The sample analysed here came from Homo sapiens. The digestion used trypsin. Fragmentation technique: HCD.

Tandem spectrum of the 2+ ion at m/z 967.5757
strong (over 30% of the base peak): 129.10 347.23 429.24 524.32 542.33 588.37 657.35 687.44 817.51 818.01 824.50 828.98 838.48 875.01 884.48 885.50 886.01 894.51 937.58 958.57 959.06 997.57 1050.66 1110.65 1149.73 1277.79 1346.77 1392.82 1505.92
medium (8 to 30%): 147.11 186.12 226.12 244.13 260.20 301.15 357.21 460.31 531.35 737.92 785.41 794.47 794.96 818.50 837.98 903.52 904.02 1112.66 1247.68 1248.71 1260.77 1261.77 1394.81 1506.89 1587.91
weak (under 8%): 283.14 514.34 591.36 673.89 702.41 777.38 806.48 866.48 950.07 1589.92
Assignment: GKDKLDQVIIHVGALSLK (very high)
PTMs: none
Molecular formula: C87H152N24O25
Calculated monoisotopic mass: 1933.1360 Da
Precursor error: +0.4 ppm
Bond coverage: 16 of 17
From protein: N-acetylneuraminate lyase (NPL, Q9BXD5)
Residues: 74-91
Protein's organism: Homo sapiens
Neutral mass: 1933.137 Da
Order taken from the database: G1-K2
Peak labels:
129.10,y1-H2O
147.11,y1
186.12,b2
244.13,internal-KD
260.20,y2
283.14,b3-H2O
301.15,b3
347.23,y3
357.21,internal-DKL
429.24,b4
460.31,y4
514.34,a5
524.32,b5-H2O
531.35,y5
542.33,b5
588.37,y6
657.35,b6
673.89,b12++
687.44,y7
702.41,b13++
737.92,b14++
785.41,b7
794.47,b15++
794.96,b15++ M+1
806.48,y8-H2O
817.51,y15++
818.01,y15++ M+1
824.50,y8
828.98,b16-H2O++
837.98,b16++
838.48,b16++ M+1
866.48,b8-H2O
875.01,y16++
884.48,b8
886.01,b17-NH3++
894.51,b17++
937.58,y9
958.57,parent-H2O++
959.06,parent-NH3++
997.57,b9
1050.66,y10
1110.65,b10
1149.73,y11
1260.77,y12-NH3
1261.77,y12-NH3 M+1
1277.79,y12
1346.77,b12
1392.82,y13
1587.91,b15